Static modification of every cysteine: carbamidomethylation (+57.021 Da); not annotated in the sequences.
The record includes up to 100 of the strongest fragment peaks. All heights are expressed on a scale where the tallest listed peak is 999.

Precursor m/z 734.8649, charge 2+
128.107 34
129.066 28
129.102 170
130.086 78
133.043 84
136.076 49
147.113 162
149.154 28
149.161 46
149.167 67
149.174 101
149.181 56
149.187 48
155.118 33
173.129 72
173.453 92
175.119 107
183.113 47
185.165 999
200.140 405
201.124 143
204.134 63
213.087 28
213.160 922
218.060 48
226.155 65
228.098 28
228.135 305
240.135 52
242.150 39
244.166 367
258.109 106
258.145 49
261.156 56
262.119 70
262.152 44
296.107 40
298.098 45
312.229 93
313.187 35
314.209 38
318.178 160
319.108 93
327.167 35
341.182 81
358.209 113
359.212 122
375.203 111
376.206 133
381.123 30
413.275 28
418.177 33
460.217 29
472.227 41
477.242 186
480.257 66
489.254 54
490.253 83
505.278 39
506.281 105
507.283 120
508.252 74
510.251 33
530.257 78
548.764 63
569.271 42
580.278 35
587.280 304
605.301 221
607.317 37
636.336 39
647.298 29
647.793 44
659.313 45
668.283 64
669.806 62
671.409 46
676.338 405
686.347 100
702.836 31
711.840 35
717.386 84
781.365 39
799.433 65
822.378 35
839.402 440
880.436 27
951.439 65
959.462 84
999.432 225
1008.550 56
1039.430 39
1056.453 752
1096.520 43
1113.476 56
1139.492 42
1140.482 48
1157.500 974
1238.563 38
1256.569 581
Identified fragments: 175.119 -> y1, 262.152 -> y2, 477.242 -> y4, 605.301 -> y5, 676.338 -> y6, 839.402 -> y7, 999.432 -> y8, 1056.453 -> y9, 1157.500 -> y10, 1256.569 -> y11, 213.160 -> b2, 312.229 -> b3, 413.275 -> b4, 460.217 -> y4-NH3, 659.313 -> y6-NH3, 822.378 -> y7-NH3, 1039.430 -> y9-NH3, 1139.492 -> y10-H2O, 1140.482 -> y10-NH3, 1238.563 -> y11-H2O, 185.165 -> a2, 173.129 -> internal VT-CO, 183.113 -> internal VT-H2O, 201.124 -> internal VT, 218.060 -> internal GC, 240.135 -> internal VTG-H2O, 258.145 -> internal VTG, 314.209 -> internal IVT, 319.108 -> internal TGC, 381.123 -> internal GCY, 418.177 -> internal VTGC, 133.043 -> immonium C(cam), 136.076 -> immonium Y
ID: VIVTGCYAQTNSR
Estimated confidence: confident
PTMs: only the fixed ones
Molecular formula: C61H101N19O21S
Mass error: +0.8 ppm
Bond coverage: 10 of 12
From protein: tRNA methylthiotransferase YqeV (yqeV, D5RD62)
Position in protein: 76-88
Neutral mass: 1467.715 Da

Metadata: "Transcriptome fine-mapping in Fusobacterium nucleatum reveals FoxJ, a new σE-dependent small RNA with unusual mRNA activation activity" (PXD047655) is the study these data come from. Organism(s): Fusobacterium nucleatum subsp. nucleatum ATCC 23726. Peptides were produced with trypsin as the protease. These are HCD spectra acquired on Orbitrap Fusion.